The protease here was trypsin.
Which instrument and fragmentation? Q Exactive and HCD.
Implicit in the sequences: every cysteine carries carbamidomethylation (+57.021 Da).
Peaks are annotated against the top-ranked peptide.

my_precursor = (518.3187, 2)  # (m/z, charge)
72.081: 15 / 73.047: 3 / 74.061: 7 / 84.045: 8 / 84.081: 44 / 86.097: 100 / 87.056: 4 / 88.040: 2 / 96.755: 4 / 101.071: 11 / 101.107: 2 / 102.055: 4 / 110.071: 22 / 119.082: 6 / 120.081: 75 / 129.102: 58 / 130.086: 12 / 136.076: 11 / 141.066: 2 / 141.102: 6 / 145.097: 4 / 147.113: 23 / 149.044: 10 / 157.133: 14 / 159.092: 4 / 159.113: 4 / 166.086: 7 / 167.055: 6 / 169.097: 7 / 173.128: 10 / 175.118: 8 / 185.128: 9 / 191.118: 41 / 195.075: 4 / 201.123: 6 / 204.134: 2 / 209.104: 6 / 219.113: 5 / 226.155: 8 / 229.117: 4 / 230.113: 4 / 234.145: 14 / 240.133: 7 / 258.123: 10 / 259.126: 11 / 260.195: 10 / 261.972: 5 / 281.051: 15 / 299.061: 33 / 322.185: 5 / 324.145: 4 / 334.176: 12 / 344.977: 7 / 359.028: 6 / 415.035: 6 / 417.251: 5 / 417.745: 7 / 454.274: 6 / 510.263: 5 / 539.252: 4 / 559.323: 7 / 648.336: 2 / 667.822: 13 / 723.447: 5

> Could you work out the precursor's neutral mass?
The calculation (m/z − 1.00728) × 2 returns 1034.623 Da.

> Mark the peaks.
147.113 (y1); 204.134 (y2); 454.274 (y4); 723.447 (y7); 185.128 (b2); 129.102 (y1-H2O); 130.086 (y1-NH3); 417.745 (y8-NH3^2); 157.133 (a2); 72.081 (immonium V); 84.045 (immonium Q-NH3); 84.081 (immonium K-NH3); 86.097 (immonium L/I); 101.071 (immonium Q); 101.107 (immonium K); 110.071 (immonium H)

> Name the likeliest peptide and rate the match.
IAQGLVHLGK
Confidence in the match: 0.98

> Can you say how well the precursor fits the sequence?
From the calculated m/z, 518.3191, an error of -0.8 ppm follows.

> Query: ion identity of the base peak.
You are looking at immonium L/I at m/z 86.097, which corresponds to the immonium ion of leucine or isoleucine.

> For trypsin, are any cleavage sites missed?
There are none.